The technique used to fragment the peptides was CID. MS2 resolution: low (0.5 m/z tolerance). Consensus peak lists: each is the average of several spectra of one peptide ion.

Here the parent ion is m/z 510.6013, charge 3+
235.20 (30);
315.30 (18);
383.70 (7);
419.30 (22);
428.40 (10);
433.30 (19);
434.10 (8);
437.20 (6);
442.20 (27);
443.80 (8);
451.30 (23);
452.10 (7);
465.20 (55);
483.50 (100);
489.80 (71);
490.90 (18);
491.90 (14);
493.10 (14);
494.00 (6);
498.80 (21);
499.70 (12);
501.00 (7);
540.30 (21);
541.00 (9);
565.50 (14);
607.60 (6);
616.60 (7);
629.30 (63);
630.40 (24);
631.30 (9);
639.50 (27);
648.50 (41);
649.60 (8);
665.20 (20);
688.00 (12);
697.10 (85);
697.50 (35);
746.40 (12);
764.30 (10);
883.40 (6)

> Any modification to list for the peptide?
Yes, the peptide bears oxidation on M12.

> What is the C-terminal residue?
R = arginine.

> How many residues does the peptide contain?
Residues: 13.

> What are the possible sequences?
HPTDLLSHPLPM(ox)R, very strong

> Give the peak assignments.
235.20 b2; 315.30 y5^2; 383.70 y6^2; 419.30 y3; 433.30 b4-H2O; 451.30 b4 or b8^2; 465.20 y12^3; 483.50 y8^2; 540.30 y9^2; 629.30 y5; 630.40 y5 iso1; 639.50 y11-H2O^2; 648.50 y11^2; 688.00 y12-H2O^2; 697.10 y12^2; 746.40 b7-H2O; 764.30 b7; 883.40 b8-H2O

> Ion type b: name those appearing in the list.
b2 and b7.

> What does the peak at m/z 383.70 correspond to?
Identity of m/z 383.70: y6^2 - the last 6 residues (HPLPMR), charge 2+.

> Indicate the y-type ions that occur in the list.
y3, y5, y6, y8, y9, y11 and y12.